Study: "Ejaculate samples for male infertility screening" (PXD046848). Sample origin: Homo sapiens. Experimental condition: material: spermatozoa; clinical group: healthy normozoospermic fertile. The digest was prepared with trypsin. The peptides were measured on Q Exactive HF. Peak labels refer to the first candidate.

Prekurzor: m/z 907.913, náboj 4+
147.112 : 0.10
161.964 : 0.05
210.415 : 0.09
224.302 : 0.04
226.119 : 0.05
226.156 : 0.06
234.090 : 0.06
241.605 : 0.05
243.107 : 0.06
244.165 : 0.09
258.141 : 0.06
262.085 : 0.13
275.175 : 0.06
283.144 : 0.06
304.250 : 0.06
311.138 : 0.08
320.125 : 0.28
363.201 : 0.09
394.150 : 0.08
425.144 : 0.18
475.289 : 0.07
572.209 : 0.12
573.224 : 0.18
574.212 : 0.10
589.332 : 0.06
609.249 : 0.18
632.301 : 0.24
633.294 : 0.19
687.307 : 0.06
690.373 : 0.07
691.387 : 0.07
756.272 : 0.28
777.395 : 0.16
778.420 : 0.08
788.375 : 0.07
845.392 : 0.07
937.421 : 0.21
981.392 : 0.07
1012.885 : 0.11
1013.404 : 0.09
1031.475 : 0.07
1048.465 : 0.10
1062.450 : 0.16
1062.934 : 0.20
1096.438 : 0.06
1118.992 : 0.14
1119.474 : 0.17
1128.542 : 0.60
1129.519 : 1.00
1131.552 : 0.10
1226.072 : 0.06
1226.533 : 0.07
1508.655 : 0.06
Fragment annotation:
- y1 +K, 147.112
- y2 +Q, 275.175
- y4 +SL, 475.289
- y5 +N, 589.332
- y6 +T, 690.373
- y7 +S, 777.395
- y22+++, 845.392
- b3 +C[Pyro-carbamidomethyl]IH, 394.150
- b6 +SGA, 609.249
- b7 +M[Oxidation], 756.272
- b9 +PQ, 981.392
- b19++, 1062.450
- b20++ +I, 1118.992
- y2-NH3, 258.141
- y9-NH3, 1048.465
Putative IDs:
* C[Pyro-carbamidomethyl]IHSGAM[Oxidation]PQNYQDSLGHEVIVNNQC[Carbamidomethyl]STNSLQK (less likely, 35%)
Observed mass: 3627.623 Da